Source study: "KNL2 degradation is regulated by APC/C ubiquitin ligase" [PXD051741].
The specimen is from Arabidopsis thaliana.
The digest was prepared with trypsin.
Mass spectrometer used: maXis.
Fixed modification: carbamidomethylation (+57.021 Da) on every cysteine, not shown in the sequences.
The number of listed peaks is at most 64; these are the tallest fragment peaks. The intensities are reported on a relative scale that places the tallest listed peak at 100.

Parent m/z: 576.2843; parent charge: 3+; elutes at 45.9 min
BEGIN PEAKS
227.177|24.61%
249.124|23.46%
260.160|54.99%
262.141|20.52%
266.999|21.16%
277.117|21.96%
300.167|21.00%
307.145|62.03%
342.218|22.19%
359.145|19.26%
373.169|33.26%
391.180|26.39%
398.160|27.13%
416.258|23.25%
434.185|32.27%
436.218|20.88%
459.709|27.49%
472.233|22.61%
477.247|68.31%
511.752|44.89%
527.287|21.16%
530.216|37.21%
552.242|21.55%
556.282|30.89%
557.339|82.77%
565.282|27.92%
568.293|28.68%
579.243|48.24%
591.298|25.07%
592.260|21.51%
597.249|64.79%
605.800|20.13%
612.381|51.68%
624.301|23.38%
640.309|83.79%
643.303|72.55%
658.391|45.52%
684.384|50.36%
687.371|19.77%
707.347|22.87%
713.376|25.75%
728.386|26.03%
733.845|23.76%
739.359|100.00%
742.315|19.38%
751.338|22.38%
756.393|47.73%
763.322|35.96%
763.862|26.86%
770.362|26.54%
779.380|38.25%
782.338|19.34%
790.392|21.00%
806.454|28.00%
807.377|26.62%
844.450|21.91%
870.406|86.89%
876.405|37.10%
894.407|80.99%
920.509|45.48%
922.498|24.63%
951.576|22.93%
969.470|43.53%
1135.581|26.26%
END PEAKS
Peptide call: LSFEDIKDSTSIEDK
Match probability: 0.99
Modifications: none
Chemical formula: C74H119N17O30
Calculated monoisotopic mass: 1725.8309 Da
Precursor error: +0.1 ppm
Explained intensity: 19%
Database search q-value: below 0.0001
Observed mass: 1725.831 Da
Peak identities: 262.141 y_2; 391.180 y_3; 591.298 y_5; 779.380 y_7; 894.407 y_8; 511.752 y_9²⁺; 1135.581 y_10; 568.293 y_10²⁺; 763.862 y_13²⁺; 807.377 y_14²⁺; 592.260 b_5; 373.169 y_3-H2O; 876.405 y_8-H2O